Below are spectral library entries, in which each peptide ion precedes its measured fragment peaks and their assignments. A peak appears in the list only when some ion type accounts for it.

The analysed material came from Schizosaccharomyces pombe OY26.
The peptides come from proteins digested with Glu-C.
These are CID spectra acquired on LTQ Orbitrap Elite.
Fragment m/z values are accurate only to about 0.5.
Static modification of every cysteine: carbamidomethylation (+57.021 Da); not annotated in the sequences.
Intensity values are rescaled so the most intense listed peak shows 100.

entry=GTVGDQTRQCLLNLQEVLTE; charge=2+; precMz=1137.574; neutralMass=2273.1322
|mass|norm. int. (%)|assignment|
|-----|-----|-----|
|1329.60|100|b12|
|1330.66|62|b12 isotope|
|1556.74|41|b14|
|1557.75|38|b14 isotope|
|1216.57|36|b11|
|1443.65|34|b13|
|1444.75|34|b13 isotope|
|1685.84|24|b15 isotope|
|1684.80|23|b15|
|1103.41|19|b10|
|1331.66|19|y11|
|943.39|17|b9|
|1813.85|16|b16|
ID confidence: high, 99%

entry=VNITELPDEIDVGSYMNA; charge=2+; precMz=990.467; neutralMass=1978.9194
|mass|norm. int. (%)|assignment|
|-----|-----|-----|
|1310.51|100|y12|
|1423.60|60|y13|
|1338.82|40|b12|
|670.45|32|b6|
|1011.59|26|b9|
|856.38|23|y8|
|1124.59|22|b10|
|557.19|14|b5|
|642.10|10|y6|
|652.53|7|b6-H2O|
|1293.51|6|y12-NH3|
|1646.02|6|b15|
|1552.59|6|y14|
|1395.72|5|b13|
|1424.67|5|y13 isotope|
|1125.59|5|b10 isotope|
ID confidence: high, 99%